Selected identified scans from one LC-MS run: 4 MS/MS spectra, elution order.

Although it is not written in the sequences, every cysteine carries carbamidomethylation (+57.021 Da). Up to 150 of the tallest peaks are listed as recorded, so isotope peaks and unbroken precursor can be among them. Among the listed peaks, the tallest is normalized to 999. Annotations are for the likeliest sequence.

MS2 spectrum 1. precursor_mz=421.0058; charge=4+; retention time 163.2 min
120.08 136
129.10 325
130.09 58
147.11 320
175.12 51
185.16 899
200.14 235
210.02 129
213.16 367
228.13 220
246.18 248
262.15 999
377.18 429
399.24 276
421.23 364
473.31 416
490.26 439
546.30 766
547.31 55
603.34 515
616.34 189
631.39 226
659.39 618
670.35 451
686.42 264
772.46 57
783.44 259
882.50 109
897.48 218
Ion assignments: [(147.11, "y1 +K"), (246.18, "y2 +V"), (473.31, "y4 +NL"), (686.42, "y7 +GGV"), (213.16, "b2 +VL"), (670.35, "b6"), (783.44, "b7 +L"), (882.50, "b8 +V"), (129.10, "y1-H2O"), (130.09, "y1-NH3"), (185.16, "a2"), (228.13, "internal IGG")]
Sequence: VLADDRLVIGGVNLVK
Confidence: firm
Other candidates: nothing close
Another precursor seems to contribute: RLEFILIDSR [z=3] - y1 175.12, y2 262.15, y3 377.18, b3 399.24, y4 490.26, b4 546.30, y5 603.34, b5 659.39

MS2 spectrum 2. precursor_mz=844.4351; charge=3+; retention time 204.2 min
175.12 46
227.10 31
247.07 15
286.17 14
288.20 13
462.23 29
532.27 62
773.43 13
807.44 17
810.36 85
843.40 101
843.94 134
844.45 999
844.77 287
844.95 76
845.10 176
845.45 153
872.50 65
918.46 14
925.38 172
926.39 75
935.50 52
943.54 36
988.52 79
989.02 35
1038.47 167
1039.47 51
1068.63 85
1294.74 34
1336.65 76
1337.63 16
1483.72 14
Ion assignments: [(532.27, "y6"), (807.44, "y8 +FK"), (935.50, "y9 +Q"), (773.43, "b7"), (872.50, "b8 +V"), (943.54, "b9 +A"), (1336.65, "b12 +YDD"), (1483.72, "b13 +F"), (462.23, "internal FKGE")]
Sequence: GFIRAEVVAYDDFIQFKGEAGAK
Confidence: good
Other candidates: nothing close

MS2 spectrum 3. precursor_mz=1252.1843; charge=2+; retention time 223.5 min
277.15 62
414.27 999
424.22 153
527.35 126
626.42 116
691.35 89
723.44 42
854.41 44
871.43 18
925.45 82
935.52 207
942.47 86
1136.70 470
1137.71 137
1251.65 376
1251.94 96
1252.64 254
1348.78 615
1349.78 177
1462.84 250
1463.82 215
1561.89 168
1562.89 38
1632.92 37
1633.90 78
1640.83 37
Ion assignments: [(414.27, "y4"), (527.35, "y5 +I"), (626.42, "y6 +V"), (1136.70, "y12"), (1348.78, "y14 +PD"), (1462.84, "y15 +N"), (1561.89, "y16 +V"), (1632.92, "y17 +A"), (277.15, "b2 +YL"), (424.22, "b3 +F"), (871.43, "b7"), (942.47, "b8 +A"), (691.35, "b6-NH3"), (854.41, "b7-NH3"), (925.45, "b8-NH3"), (1137.71, "y12 isotope"), (1349.78, "y14 isotope"), (1562.89, "y16 isotope")]
Sequence: YLFVANYAVNPDPGGSLVVIPVAK
Confidence: good
Other candidates: nothing close

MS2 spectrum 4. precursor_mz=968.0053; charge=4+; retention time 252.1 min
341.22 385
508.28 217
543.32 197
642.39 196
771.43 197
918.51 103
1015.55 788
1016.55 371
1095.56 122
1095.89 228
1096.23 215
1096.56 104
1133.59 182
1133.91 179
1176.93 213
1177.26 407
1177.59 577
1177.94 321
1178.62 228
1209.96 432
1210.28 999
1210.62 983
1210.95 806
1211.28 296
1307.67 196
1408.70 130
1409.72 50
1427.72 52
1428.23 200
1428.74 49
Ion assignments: [(543.32, "y5"), (642.39, "y6 +V"), (771.43, "y7 +E"), (918.51, "y8 +F"), (1015.55, "y9 +P"), (508.28, "y9++"), (1178.62, "y10 +Y"), (1307.67, "y11 +E"), (1408.70, "y12 +T"), (1095.56, "y27+++"), (1176.93, "y29+++ +MI"), (1209.96, "y30+++ +V"), (341.22, "b3 +LQV"), (1427.72, "b23++"), (1016.55, "y9 isotope"), (1095.89, "y27+++ isotope"), (1096.23, "y27+++ 2nd isotope"), (1096.56, "y27+++ 3rd isotope"), (1177.26, "y29+++ isotope"), (1177.59, "y29+++ 2nd isotope"), (1210.28, "y30+++ isotope"), (1210.62, "y30+++ 2nd isotope"), (1210.95, "y30+++ 3rd isotope")]
Sequence: LQVMIFEELVEHKLEQPHFITEYPFEVSPLAR
Confidence: good
Other candidates: nothing close

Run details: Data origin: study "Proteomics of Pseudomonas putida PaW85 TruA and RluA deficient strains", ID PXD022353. Species of origin: Pseudomonas putida KT2440. Sample conditions: strain: PaW85 (KT2440 isogenic); material: whole cells; genotype: wild type; medium: M9 glucose + casamino acids; time: mid-log phase. enzyme=trypsin. The instrument was LTQ Orbitrap XL.